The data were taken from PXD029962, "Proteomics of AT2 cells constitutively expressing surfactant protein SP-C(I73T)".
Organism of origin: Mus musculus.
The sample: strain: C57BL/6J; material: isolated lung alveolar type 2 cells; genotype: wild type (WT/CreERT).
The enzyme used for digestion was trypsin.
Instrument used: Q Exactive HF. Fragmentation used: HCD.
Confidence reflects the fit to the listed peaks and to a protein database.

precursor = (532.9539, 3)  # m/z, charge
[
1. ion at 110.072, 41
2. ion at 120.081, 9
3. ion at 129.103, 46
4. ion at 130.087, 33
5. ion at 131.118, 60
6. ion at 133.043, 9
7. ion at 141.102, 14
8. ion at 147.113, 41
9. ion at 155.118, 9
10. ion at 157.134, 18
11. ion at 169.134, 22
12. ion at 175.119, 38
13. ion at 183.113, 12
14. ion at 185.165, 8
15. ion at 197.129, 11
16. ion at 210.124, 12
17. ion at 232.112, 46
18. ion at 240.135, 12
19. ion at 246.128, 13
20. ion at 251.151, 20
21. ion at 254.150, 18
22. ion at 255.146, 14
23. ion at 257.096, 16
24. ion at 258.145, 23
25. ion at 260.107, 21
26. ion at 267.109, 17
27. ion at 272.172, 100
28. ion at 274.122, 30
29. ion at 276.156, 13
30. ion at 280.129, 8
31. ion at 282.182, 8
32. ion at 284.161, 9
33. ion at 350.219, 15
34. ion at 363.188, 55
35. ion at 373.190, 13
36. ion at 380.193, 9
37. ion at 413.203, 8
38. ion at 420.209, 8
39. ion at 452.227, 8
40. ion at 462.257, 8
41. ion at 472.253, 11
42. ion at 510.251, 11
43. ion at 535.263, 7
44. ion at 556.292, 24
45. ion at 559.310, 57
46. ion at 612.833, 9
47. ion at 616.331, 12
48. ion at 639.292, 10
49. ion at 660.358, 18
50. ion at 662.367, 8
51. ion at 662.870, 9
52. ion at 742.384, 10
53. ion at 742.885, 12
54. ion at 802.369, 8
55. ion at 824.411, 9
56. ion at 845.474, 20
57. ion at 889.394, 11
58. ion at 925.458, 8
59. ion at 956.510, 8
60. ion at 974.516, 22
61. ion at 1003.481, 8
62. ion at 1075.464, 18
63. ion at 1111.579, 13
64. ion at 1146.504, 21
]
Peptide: LC[Carbamidomethyl]VLHEK[Carbamidomethyl]TPVSEK
Est. probability: 0.90
Chemical formula: C69H117N19O22S
Share of listed intensity explained: 49%
Bonds covered: 12 of 12
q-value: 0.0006
From protein: Albumin (ALB, P02769)
Position in protein: 483-495
Precursor neutral mass: 1595.840 Da
Residues the ladder does not order: none
Fragment annotation:
[
1. ion at 110.072, 41 (H immonium)
2. ion at 120.081, 9 (none)
3. ion at 129.103, 46 (y1-H2O)
4. ion at 130.087, 33 (y1-NH3)
5. ion at 131.118, 60 (none)
6. ion at 133.043, 9 (C(cam) immonium)
7. ion at 141.102, 14 (none)
8. ion at 147.113, 41 (y1)
9. ion at 155.118, 9 (none)
10. ion at 157.134, 18 (none)
11. ion at 169.134, 22 (none)
12. ion at 175.119, 38 (none)
13. ion at 183.113, 12 (none)
14. ion at 185.165, 8 (none)
15. ion at 197.129, 11 (none)
16. ion at 210.124, 12 (none)
17. ion at 232.112, 46 (none)
18. ion at 240.135, 12 (none)
19. ion at 246.128, 13 (a2)
20. ion at 251.151, 20 (none)
21. ion at 254.150, 18 (none)
22. ion at 255.146, 14 (none)
23. ion at 257.096, 16 (none)
24. ion at 258.145, 23 (y2-H2O)
25. ion at 260.107, 21 (none)
26. ion at 267.109, 17 (none)
27. ion at 272.172, 100 (none)
28. ion at 274.122, 30 (b2)
29. ion at 276.156, 13 (y2)
30. ion at 280.129, 8 (none)
31. ion at 282.182, 8 (none)
32. ion at 284.161, 9 (internal PVS)
33. ion at 350.219, 15 (internal VLH)
34. ion at 363.188, 55 (y3)
35. ion at 373.190, 13 (b3)
36. ion at 380.193, 9 (internal LHE)
37. ion at 413.203, 8 (internal PVSE)
38. ion at 420.209, 8 (none)
39. ion at 452.227, 8 (internal HEK[Carbamidomethyl])
40. ion at 462.257, 8 (y4)
41. ion at 472.253, 11 (none)
42. ion at 510.251, 11 (internal C[Carbamidomethyl]VLH)
43. ion at 535.263, 7 (none)
44. ion at 556.292, 24 (y9(2+))
45. ion at 559.310, 57 (y5)
46. ion at 612.833, 9 (y10(2+))
47. ion at 616.331, 12 (none)
48. ion at 639.292, 10 (none)
49. ion at 660.358, 18 (y6)
50. ion at 662.367, 8 (y11(2+))
51. ion at 662.870, 9 (y11(2+) iso1)
52. ion at 742.384, 10 (y12(2+))
53. ion at 742.885, 12 (y12(2+) iso1)
54. ion at 802.369, 8 (none)
55. ion at 824.411, 9 (none)
56. ion at 845.474, 20 (y7)
57. ion at 889.394, 11 (none)
58. ion at 925.458, 8 (none)
59. ion at 956.510, 8 (y8-H2O)
60. ion at 974.516, 22 (y8)
61. ion at 1003.481, 8 (none)
62. ion at 1075.464, 18 (none)
63. ion at 1111.579, 13 (y9)
64. ion at 1146.504, 21 (none)
]